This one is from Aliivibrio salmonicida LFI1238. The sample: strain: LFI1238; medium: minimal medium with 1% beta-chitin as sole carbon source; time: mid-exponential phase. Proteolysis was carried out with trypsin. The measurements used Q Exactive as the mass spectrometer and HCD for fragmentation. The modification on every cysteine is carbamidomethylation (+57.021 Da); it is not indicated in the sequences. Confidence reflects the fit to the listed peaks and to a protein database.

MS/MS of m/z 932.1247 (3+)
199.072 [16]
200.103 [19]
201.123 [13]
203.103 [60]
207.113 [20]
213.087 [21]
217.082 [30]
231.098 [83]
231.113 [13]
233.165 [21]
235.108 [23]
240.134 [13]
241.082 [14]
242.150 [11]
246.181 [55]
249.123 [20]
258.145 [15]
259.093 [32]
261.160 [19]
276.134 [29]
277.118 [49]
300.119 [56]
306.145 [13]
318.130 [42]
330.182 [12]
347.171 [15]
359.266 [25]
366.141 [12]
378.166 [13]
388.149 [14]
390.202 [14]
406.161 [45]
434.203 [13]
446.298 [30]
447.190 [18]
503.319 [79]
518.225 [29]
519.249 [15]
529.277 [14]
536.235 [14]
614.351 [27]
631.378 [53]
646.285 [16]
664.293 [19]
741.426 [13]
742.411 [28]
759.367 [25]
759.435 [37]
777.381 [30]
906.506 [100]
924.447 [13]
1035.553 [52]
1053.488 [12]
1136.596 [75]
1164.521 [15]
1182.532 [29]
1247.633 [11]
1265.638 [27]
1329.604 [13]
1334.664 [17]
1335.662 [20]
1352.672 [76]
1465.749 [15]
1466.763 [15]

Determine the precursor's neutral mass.
From (m/z − 1.00728) × 3 we get 2793.352 Da.

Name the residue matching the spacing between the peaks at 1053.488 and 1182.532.
Gap: 129.044 | Match: glutamate (E) | Residue mass: 129.043

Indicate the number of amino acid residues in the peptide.
Its length is 24 residues.

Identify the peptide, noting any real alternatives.
TESFAQLFEEFLSETEFQQGSIVK - 99%

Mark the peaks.
199.072 = ES-H2O internal; 200.103 = AQ internal; 201.123 = LS internal; 203.103 = a2; 207.113 = SF-CO internal; 213.087 = b2-H2O; 217.082 = ES internal; 231.098 = b2; 233.165 = LF-CO internal; 235.108 = SF internal; 240.134 = GSI-H2O internal; 241.082 = EE-H2O internal; 242.150 = QL internal; 246.181 = y2; 249.123 = FE-CO internal; 258.145 = GSI internal; 259.093 = EE internal; 261.160 = LF internal; 276.134 = FQ internal; 277.118 = FE internal; 300.119 = b3-H2O; 306.145 = SFA internal; 318.130 = b3; 347.171 = FAQ internal; 359.266 = y3; 378.166 = TEF internal; 388.149 = FEE-H2O internal; 390.202 = LFE internal; 406.161 = FEE internal; 434.203 = SFAQ internal; 446.298 = y4; 447.190 = b4-H2O; 503.319 = y5; 518.225 = b5-H2O; 519.249 = LFEE internal; 536.235 = b5; 614.351 = y6-NH3; 631.378 = y6; 646.285 = b6-H2O; 664.293 = b6; 741.426 = y7-H2O; 742.411 = y7-NH3; 759.367 = b7-H2O; 759.435 = y7; 777.381 = b7; 906.506 = y8; 924.447 = b8; 1035.553 = y9; 1053.488 = b9; 1136.596 = y10; 1164.521 = b10-H2O; 1182.532 = b10; 1247.633 = y11-H2O; 1265.638 = y11; 1329.604 = b11; 1334.664 = y12-H2O; 1335.662 = y12-H2O M+1; 1352.672 = y12; 1465.749 = y13; 1466.763 = y13 M+1

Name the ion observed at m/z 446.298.
The peak at m/z 446.298 comes from y4, that is, the last 4 residues (SIVK), charge 1+.

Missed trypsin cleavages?
No missed sites.

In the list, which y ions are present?
y2, y3, y4, y5, y6, y7, y8, y9, y10, y11, y12 and y13.